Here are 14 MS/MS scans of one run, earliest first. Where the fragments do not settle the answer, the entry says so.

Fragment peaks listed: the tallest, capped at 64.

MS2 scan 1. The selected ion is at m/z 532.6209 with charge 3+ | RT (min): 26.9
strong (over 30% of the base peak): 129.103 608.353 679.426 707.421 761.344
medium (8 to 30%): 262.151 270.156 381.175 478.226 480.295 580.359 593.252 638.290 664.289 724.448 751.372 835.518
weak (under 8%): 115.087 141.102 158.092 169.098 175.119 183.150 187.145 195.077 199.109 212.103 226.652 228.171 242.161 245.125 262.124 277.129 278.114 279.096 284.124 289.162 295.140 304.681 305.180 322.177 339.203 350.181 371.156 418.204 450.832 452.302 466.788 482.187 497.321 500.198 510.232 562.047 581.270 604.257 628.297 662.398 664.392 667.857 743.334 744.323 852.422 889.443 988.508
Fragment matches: {"int. PA-CO": 141.102, "y1-NH3": 158.092, "int. PA": 169.098, "y1": 175.119, "int. VK": 228.171, "a2": 242.161, "y2-NH3": 245.125, "y2": 262.151, "b2": 270.156, "int. PAD": 284.124, "b5^2+": 304.681, "int. PIQ": 339.203, "b3-NH3": 350.181, "int. PADS": 371.156, "y7^2+": 381.175, "a4": 452.302, "b8^2+": 466.788, "y4": 478.226, "b4": 480.295, "int. PADSE": 500.198, "a5": 580.359, "y5": 593.252, "b5": 608.353, "y6": 664.289, "b12^2+": 667.857, "a6": 679.426, "b6": 707.421, "y7-H2O": 743.334, "y7-NH3": 744.323, "y7": 761.344, "b7": 835.518, "y8": 889.443, "y9": 988.508}
Top hit: [+42.0106]-ARPIQVKPADSESR
Confidence: near certain
Formula: C67H114N22O23; Precursor mass error: -1.2 ppm

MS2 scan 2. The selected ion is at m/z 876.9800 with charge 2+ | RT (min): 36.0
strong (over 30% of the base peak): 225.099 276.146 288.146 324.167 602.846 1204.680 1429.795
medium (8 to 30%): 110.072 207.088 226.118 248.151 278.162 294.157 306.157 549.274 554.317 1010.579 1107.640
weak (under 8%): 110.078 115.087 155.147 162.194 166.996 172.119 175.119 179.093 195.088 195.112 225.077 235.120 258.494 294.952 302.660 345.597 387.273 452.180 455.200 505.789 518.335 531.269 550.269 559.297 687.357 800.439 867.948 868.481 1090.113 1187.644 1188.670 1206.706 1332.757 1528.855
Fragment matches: {"Imm-H": 110.072, "y1": 175.119, "int. PP": 195.112, "b2-H2O": 207.088, "b2": 225.099, "int. PQ": 226.118, "b3-H2O": 306.157, "b3": 324.167, "y8^2+": 505.789, "int. PPPLL": 518.335, "b5-H2O": 531.269, "b5": 549.274, "y9^2+": 554.317, "y4": 559.297, "y10^2+": 602.846, "y5": 687.357, "y6": 800.439, "y8": 1010.579, "y9": 1107.640, "y10-NH3": 1187.644, "y10": 1204.680, "y11": 1332.757, "y12": 1429.795, "y13": 1528.855}
Top hit: HSVPQPPPLLQQQQR
Confidence: near certain
Formula: C77H125N25O22; Precursor mass error: +1.3 ppm

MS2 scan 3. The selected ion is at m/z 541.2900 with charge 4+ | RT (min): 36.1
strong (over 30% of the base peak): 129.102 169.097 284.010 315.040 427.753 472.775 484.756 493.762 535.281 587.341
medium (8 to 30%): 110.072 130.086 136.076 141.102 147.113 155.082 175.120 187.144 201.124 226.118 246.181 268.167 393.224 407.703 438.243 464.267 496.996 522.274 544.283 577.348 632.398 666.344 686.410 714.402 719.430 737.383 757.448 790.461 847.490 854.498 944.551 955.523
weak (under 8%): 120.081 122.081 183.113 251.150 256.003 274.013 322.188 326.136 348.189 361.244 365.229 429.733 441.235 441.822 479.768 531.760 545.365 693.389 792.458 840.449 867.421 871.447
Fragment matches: {"Imm-H": 110.072, "y1-H2O": 129.102, "y1-NH3": 130.086, "y1": 147.113, "int. PG": 155.082, "int. SL-H2O": 183.113, "int. SL": 201.124, "int. PGA": 226.118, "y2": 246.181, "int. IH": 251.150, "int. AIH": 322.188, "a4": 365.229, "b4": 393.224, "b9^2+": 429.733, "b5": 464.267, "y10^2+": 472.775, "b10-H2O^2+": 484.756, "b10^2+": 493.762, "b11-H2O^2+": 535.281, "b11^2+": 544.283, "y5": 545.365, "b6": 577.348, "y6": 632.398, "a7": 686.410, "b7": 714.402, "y7": 719.430, "y8": 790.461, "b9-H2O": 840.449, "y9": 847.490, "y10": 944.551}
Top hit: AAIHALHGSQTMPGASSSLVVK
Confidence: near certain
Formula: C93H156N28O29S; Precursor mass error: -0.2 ppm

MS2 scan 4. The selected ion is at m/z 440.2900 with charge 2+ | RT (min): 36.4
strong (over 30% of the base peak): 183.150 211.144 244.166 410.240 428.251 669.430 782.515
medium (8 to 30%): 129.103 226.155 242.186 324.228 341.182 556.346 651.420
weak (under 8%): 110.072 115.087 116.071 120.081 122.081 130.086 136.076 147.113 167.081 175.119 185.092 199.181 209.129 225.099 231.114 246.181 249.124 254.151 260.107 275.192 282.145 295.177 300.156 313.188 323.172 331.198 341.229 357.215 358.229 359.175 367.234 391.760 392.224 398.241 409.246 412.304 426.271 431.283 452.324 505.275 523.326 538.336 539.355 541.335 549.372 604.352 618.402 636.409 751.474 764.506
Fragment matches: {"y1-H2O": 129.103, "y1-NH3": 130.086, "y1": 147.113, "int. PS-H2O": 167.081, "a2": 183.150, "int. PS": 185.092, "b2": 211.144, "y2-H2O": 226.155, "int. LK": 242.186, "y2": 244.166, "b5^2+": 275.192, "int. PSP": 282.145, "y3-H2O": 313.188, "b3": 324.228, "y3": 331.198, "b7-H2O^2+": 358.229, "b7^2+": 367.234, "y7^2+": 391.760, "y4-H2O": 410.240, "int. LKPS": 426.271, "y4": 428.251, "parent-H2O^2+": 431.283, "b4": 452.324, "y5-H2O": 538.336, "b5": 549.372, "y5": 556.346, "b6-H2O": 618.402, "b6": 636.409, "y6-H2O": 651.420, "y6": 669.430, "y7-H2O": 764.506, "y7": 782.515}
Top hit: PLLKPSPK
Confidence: very likely
Formula: C42H74N10O10; Precursor mass error: +7.4 ppm

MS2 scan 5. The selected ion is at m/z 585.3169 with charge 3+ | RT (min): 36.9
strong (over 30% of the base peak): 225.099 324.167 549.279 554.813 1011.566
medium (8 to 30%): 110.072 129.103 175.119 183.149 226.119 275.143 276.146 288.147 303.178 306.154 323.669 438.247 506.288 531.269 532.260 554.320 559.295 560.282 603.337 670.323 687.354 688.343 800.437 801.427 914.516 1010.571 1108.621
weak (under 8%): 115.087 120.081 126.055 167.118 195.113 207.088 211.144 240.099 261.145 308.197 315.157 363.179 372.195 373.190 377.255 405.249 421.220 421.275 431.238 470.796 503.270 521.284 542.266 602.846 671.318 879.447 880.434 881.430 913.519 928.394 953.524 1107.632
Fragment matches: {"Imm-H": 110.072, "int. PP-CO": 167.118, "y1": 175.119, "int. PL-CO": 183.149, "int. PP": 195.113, "b2-H2O": 207.088, "int. PL": 211.144, "b2": 225.099, "int. PQ": 226.119, "b5^2+": 275.143, "y2": 303.178, "b3-H2O": 306.154, "int. PPL": 308.197, "b6-NH3^2+": 315.157, "b6^2+": 323.669, "b3": 324.167, "b7^2+": 372.195, "int. PPPL": 405.249, "b4": 421.220, "y3": 431.238, "y8^2+": 506.288, "a5": 521.284, "b5-H2O": 531.269, "y4-NH3": 542.266, "b5": 549.279, "y9^2+": 554.813, "y4": 559.295, "y10^2+": 603.337, "y5-NH3": 671.318, "y5": 688.343, "y14-NH3^2+": 800.437, "y6": 801.427, "y7": 914.516, "b9": 953.524, "y8": 1011.566, "y9": 1108.621}
Top hit: HSVPQPPPLLQ[+0.9840]QQQR
Confidence: toss-up
Other candidates: HSVPQPPPLLQQ[+0.9840]QQR, toss-up

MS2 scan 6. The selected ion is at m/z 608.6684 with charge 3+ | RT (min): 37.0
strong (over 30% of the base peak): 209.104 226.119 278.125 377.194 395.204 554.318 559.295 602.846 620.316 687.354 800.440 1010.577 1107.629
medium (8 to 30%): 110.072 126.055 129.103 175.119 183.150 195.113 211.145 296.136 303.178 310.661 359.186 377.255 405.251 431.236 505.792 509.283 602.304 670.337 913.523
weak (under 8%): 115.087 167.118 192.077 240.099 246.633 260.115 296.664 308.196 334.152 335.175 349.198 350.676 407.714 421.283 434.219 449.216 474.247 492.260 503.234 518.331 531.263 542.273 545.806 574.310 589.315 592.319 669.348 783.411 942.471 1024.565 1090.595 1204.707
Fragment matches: {"Imm-H": 110.072, "int. PP-CO": 167.118, "y1": 175.119, "int. PL-CO": 183.150, "int. PP": 195.113, "b2": 209.104, "int. PL": 211.145, "int. PQ": 226.119, "b5^2+": 246.633, "b3-H2O": 278.125, "b3": 296.136, "y2": 303.178, "int. PPL": 308.196, "b6^2+": 310.661, "b7-NH3^2+": 350.676, "b7^2+": 359.186, "b4-H2O": 377.194, "b4": 395.204, "int. PPPL": 405.251, "b8^2+": 407.714, "int. PPLL": 421.283, "y3": 431.236, "b5-H2O": 474.247, "b5": 492.260, "y8^2+": 505.792, "int. PPPLL": 518.331, "y4-NH3": 542.273, "y9-NH3^2+": 545.806, "y9^2+": 554.318, "y4": 559.295, "a6": 592.319, "b6-H2O": 602.304, "y10^2+": 602.846, "b6": 620.316, "y5": 687.354, "y6-NH3": 783.411, "y6": 800.440, "y7": 913.523, "y8": 1010.577, "b10": 1024.565, "y9-NH3": 1090.595, "y9": 1107.629}
Top hit: AHSVPQPPPLLQQQQR
Confidence: near certain
Formula: C80H130N26O23; Precursor mass error: +1.7 ppm

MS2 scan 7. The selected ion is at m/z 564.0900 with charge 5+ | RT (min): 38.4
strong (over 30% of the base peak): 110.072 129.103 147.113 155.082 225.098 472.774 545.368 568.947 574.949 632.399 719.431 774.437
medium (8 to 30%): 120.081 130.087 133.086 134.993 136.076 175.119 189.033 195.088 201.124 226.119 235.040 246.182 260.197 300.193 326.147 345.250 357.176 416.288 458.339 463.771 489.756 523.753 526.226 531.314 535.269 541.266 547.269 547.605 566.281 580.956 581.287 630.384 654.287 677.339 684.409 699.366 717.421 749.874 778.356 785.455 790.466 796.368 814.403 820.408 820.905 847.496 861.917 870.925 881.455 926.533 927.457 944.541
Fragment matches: {"Imm-H": 110.072, "y1-H2O": 129.103, "y1-NH3": 130.087, "y1": 147.113, "int. PG": 155.082, "int. HG": 195.088, "int. SL": 201.124, "b2": 225.098, "int. PGA": 226.119, "y2": 246.182, "int. SLV": 300.193, "b3": 326.147, "y3": 345.250, "y4": 458.339, "y10-H2O^2+": 463.771, "y10^2+": 472.774, "b10^2+": 523.753, "b5": 526.226, "y5": 545.368, "b16^3+": 547.269, "b16^3+ isotope": 547.605, "b17^3+": 580.956, "b17^3+ isotope": 581.287, "y6": 632.399, "b6": 654.287, "y7": 719.431, "b8-H2O": 778.356, "y8": 790.466, "b8": 796.368, "b16^2+": 820.408, "b16^2+ isotope": 820.905, "y9": 847.496, "b17-H2O^2+": 861.917, "b17^2+": 870.925, "y10-H2O": 926.533, "y10": 944.541}
Top hit: SHTEAQAAIHALHGSQTMPGASSSLVVK isolated at M+1
Confidence: very likely
Formula: C119H195N37O40S

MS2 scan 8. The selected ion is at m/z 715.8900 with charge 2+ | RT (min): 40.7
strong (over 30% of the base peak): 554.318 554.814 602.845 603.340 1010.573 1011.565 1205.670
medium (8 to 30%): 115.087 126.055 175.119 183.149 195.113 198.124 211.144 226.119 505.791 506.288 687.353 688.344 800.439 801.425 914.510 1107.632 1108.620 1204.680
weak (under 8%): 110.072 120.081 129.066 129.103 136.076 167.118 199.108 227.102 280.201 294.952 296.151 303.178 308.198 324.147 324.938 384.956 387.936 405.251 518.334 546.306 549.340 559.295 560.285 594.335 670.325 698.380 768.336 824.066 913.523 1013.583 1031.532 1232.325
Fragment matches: {"y1": 175.119, "a2": 199.108, "b2": 227.102, "y2": 303.178, "int. PPL": 308.198, "int. PPPL": 405.251, "y8^2+": 505.791, "y8^2+ isotope": 506.288, "int. PPPLL": 518.334, "int. PPLLQ": 549.340, "y9^2+": 554.318, "y4": 559.295, "y10-NH3^2+": 594.335, "y10^2+": 602.845, "y5-NH3": 670.325, "y5": 687.353, "y6": 800.439, "y7": 913.523, "y8": 1010.573, "y9": 1107.632, "y10": 1204.680}
Top hit: PQ[+0.9840]PPPLLQQQQR
Confidence: very likely
Formula: C63H103N19O19; Precursor mass error: -1.6 ppm

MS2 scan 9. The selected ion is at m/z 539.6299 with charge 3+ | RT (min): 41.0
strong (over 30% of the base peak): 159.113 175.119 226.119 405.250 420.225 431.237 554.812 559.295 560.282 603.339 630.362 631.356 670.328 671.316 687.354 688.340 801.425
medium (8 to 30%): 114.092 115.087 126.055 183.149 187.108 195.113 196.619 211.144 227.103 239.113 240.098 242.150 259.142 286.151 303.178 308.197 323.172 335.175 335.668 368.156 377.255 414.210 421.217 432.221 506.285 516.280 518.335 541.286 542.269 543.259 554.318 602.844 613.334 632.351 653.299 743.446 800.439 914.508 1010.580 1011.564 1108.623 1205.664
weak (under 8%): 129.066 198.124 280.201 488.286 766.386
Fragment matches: {"a2": 159.113, "y1": 175.119, "int. PL-CO": 183.149, "b2": 187.108, "int. PP": 195.113, "int. PQ-CO": 198.124, "int. PL": 211.144, "int. PQ": 226.119, "y2-NH3": 286.151, "y2": 303.178, "int. PPL": 308.197, "int. PQP": 323.172, "int. PPPL": 405.250, "y3-NH3": 414.210, "int. PQPP": 420.225, "y3": 431.237, "y8^2+": 506.285, "int. PPPLL": 518.335, "y4-H2O": 541.286, "y4-NH3": 542.269, "y9^2+": 554.812, "y4": 559.295, "y10^2+": 603.339, "int. PQPPPL": 630.362, "y5-NH3": 671.316, "y5": 688.340, "y6": 801.425, "y7": 914.508, "y8": 1011.564, "y9": 1108.623, "y10": 1205.664}
Top hit: SVPQPPPLLQ[+0.9840]QQQR
Confidence: toss-up
Other candidates: SVPQPPPLLQQ[+0.9840]QQR, long shot; SVPQPPPLLQQQ[+0.9840]QR, long shot

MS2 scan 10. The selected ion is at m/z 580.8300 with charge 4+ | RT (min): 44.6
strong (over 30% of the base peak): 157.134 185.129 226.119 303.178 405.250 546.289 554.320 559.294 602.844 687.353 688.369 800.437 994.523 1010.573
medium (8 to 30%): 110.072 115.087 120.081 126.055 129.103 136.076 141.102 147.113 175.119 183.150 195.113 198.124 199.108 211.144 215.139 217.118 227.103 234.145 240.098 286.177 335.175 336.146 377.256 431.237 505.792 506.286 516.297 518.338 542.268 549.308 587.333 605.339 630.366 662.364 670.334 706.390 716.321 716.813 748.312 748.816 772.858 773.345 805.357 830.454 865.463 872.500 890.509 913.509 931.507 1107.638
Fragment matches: {"Imm-H": 110.072, "a2": 157.134, "y1": 175.119, "int. PI-CO": 183.150, "b2": 185.129, "int. PP": 195.113, "int. PQ-CO": 198.124, "int. TP": 199.108, "int. PI": 211.144, "int. IT": 215.139, "int. PQ": 226.119, "b3": 286.177, "y2": 303.178, "int. PPPL": 405.250, "y3": 431.237, "y8^2+": 505.792, "int. PPPLL": 518.338, "y4-NH3": 542.268, "b11-H2O^2+": 549.308, "y9^2+": 554.320, "y4": 559.294, "y10^2+": 602.844, "int. PIAHSV": 605.339, "int. PQPPPL": 630.366, "y5-NH3": 670.334, "y5": 687.353, "y6": 800.437, "b9-H2O": 872.500, "b9": 890.509, "y8": 1010.573, "y9": 1107.638}
Top hit: AITPIAHSVPQPPPLLQQQQR isolated at M+1
Confidence: very likely
Formula: C104H171N31O29

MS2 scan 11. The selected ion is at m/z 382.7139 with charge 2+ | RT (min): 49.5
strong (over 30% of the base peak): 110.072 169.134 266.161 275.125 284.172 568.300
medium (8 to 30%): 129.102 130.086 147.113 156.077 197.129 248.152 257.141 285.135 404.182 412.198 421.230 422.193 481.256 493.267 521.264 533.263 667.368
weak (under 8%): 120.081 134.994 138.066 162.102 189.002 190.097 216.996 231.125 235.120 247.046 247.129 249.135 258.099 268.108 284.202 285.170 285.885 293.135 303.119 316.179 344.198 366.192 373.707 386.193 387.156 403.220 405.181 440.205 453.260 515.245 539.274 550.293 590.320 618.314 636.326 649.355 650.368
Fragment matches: {"Imm-H": 110.072, "Imm-F": 120.081, "y1-H2O": 129.102, "y1-NH3": 130.086, "y1": 147.113, "a2": 169.134, "b2": 197.129, "int. HH-CO": 247.129, "int. FH-CO": 257.141, "y2-H2O": 266.161, "int. HH": 275.125, "y2": 284.172, "int. FH": 285.135, "b3": 344.198, "parent-H2O^2+": 373.707, "y3-H2O": 403.220, "y3": 421.230, "int. FHH": 422.193, "a4": 453.260, "b4": 481.256, "int. VFHH": 521.264, "y4-H2O": 550.293, "y4": 568.300, "a5": 590.320, "b5": 618.314, "y5": 667.368}
Top hit: PVFHHK
Confidence: near certain
Formula: C37H53N11O7; Precursor mass error: +0.4 ppm

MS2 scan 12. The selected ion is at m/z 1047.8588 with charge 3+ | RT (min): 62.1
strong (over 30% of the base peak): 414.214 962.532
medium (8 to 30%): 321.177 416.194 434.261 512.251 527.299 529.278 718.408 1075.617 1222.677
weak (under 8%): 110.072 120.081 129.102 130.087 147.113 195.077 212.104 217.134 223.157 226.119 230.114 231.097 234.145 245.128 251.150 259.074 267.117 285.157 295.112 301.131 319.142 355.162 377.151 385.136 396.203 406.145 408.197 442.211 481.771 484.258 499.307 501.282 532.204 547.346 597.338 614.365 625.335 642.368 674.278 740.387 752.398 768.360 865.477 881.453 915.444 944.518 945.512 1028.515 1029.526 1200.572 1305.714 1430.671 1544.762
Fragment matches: {"Imm-H": 110.072, "Imm-F": 120.081, "y1-H2O": 129.102, "y1-NH3": 130.087, "y1": 147.113, "int. TQ-H2O": 212.104, "int. PF-CO": 217.134, "int. HL-CO": 223.157, "int. PQ": 226.119, "int. TQ": 230.114, "int. TE": 231.097, "y2": 234.145, "int. PF": 245.128, "int. HL": 251.150, "int. M[+15.9949]F-CO": 267.117, "int. GNI": 285.157, "int. M[+15.9949]F": 295.112, "int. YH": 301.131, "int. FGN": 319.142, "y3": 321.177, "int. PQE": 355.162, "int. TQM[+15.9949]": 377.151, "b3-H2O": 396.203, "int. M[+15.9949]FL": 408.197, "b3": 414.214, "int. PFGN": 416.194, "y4": 434.261, "y9^2+": 481.771, "a4": 499.307, "b4": 527.299, "int. PFGNI": 529.278, "y5": 547.346, "int. PQEFGD": 674.278, "y7": 718.408, "y13-H2O^2+": 740.387, "y8": 865.477, "b7": 881.453, "y9-H2O": 944.518, "y9-NH3": 945.512, "y9": 962.532, "b8": 1028.515, "b8 isotope": 1029.526, "y10": 1075.617, "b10": 1200.572, "y11": 1222.677, "y12-CH4SO": 1305.714, "b12": 1430.671}
Top hit: IYHLPQEFGDTELTQM[+15.9949]FLPFGNIISSK
Confidence: near certain
Formula: C145H217N33O43S; Precursor mass error: +0.5 ppm

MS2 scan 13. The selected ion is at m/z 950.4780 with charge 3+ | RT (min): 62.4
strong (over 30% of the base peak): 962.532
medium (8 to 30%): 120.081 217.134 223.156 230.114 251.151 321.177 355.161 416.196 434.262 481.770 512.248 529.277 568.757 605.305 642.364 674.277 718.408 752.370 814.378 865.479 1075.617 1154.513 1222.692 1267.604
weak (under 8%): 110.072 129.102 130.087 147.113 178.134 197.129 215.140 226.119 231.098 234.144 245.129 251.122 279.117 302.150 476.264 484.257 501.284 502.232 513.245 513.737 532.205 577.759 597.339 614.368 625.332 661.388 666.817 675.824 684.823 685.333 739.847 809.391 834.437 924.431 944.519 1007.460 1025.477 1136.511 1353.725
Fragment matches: {"Imm-H": 110.072, "Imm-F": 120.081, "y1-H2O": 129.102, "y1-NH3": 130.087, "y1": 147.113, "int. LT-H2O": 197.129, "int. LT": 215.140, "int. PF-CO": 217.134, "a2": 223.156, "int. PQ": 226.119, "int. TQ": 230.114, "int. TE": 231.098, "y2": 234.144, "int. PF": 245.129, "int. MF-CO": 251.122, "b2": 251.151, "int. MF": 279.117, "int. PFG": 302.150, "y3": 321.177, "int. PQE": 355.161, "int. PFGN": 416.196, "y4": 434.262, "b4": 476.264, "y9^2+": 481.770, "int. PQEF": 502.232, "b9^2+": 513.245, "int. PFGNI": 529.277, "b10-H2O^2+": 568.757, "b10^2+": 577.759, "b5": 605.305, "int. PFGNII": 642.364, "y6": 661.388, "int. PQEFGD": 674.277, "b12-H2O^2+": 675.824, "b12^2+": 684.823, "y7": 718.408, "b13-H2O^2+": 739.847, "b6": 752.370, "b7": 809.391, "b14^2+": 814.378, "y8": 865.479, "b8": 924.431, "y9-H2O": 944.519, "y9": 962.532, "b9-H2O": 1007.460, "b9": 1025.477, "y10": 1075.617, "b10-H2O": 1136.511, "b10": 1154.513, "y11": 1222.692, "b11": 1267.604, "y12": 1353.725}
Top hit: HLPQEFGDTELTQMFLPFGNIISSK
Confidence: near certain
Formula: C130H197N31O39S; Precursor mass error: +0.6 ppm

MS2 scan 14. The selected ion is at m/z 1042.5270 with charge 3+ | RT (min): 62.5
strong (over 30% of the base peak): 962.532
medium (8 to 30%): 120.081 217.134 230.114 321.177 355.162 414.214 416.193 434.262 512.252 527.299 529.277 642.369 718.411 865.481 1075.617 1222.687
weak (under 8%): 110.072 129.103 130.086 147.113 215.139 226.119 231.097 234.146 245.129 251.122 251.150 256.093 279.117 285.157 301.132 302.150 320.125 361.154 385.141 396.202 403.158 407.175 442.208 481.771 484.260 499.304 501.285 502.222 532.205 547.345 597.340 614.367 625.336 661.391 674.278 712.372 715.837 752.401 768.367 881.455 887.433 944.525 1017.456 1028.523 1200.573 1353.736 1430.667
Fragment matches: {"Imm-H": 110.072, "Imm-F": 120.081, "y1-H2O": 129.103, "y1-NH3": 130.086, "y1": 147.113, "int. LT": 215.139, "int. PF-CO": 217.134, "int. PQ": 226.119, "int. TQ": 230.114, "int. TE": 231.097, "y2": 234.146, "int. PF": 245.129, "int. MF-CO": 251.122, "int. HL": 251.150, "int. MF": 279.117, "int. GNI": 285.157, "int. YH": 301.132, "int. PFG": 302.150, "int. FGD": 320.125, "y3": 321.177, "int. PQE": 355.162, "int. TQM": 361.154, "b3-H2O": 396.202, "int. QMF": 407.175, "b3": 414.214, "int. PFGN": 416.193, "y4": 434.262, "y9^2+": 481.771, "a4": 499.304, "b4": 527.299, "int. PFGNI": 529.277, "y5": 547.345, "y6": 661.391, "int. PQEFGD": 674.278, "b12^2+": 715.837, "y7": 718.411, "y8": 865.481, "b7": 881.455, "y9-H2O": 944.525, "y9": 962.532, "b8": 1028.523, "y10": 1075.617, "b10": 1200.573, "y11": 1222.687, "y12": 1353.736, "b12": 1430.667}
Top hit: IYHLPQEFGDTELTQMFLPFGNIISSK
Confidence: near certain
Formula: C145H217N33O42S; Precursor mass error: +0.4 ppm

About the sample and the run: The sample was sourced from Homo sapiens. Fragmentation was done with HCD.